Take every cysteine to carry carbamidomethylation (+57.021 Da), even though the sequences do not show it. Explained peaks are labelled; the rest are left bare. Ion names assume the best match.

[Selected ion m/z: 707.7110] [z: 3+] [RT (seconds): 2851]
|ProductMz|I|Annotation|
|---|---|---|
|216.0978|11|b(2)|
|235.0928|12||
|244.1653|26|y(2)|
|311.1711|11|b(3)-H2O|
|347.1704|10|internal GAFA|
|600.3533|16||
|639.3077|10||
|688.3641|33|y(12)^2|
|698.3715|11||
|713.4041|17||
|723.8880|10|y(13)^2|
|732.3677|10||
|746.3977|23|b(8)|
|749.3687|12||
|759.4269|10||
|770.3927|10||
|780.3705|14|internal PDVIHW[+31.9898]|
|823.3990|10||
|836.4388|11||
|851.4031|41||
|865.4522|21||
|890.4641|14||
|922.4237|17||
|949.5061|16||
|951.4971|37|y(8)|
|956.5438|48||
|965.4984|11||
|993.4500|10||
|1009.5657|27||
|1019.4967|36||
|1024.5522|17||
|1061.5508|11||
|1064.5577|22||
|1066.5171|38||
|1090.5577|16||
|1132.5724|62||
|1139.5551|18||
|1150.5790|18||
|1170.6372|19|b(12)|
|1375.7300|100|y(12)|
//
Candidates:
1. NTIGAFAAPDVIHW[+31.9898]APALPK (confidence 35%)
Measured neutral mass: 2120.111 Da

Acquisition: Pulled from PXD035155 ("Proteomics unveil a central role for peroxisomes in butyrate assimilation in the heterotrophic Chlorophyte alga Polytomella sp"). The sample comes from Polytomella sp. SAG 198.80. Sample details: strain: SAG 198.80; material: cells; medium: HBP medium with butyrate (1 gC/L); time: exponential growth phase. The proteins had been digested by trypsin. Instrument of acquisition: Q Exactive HF.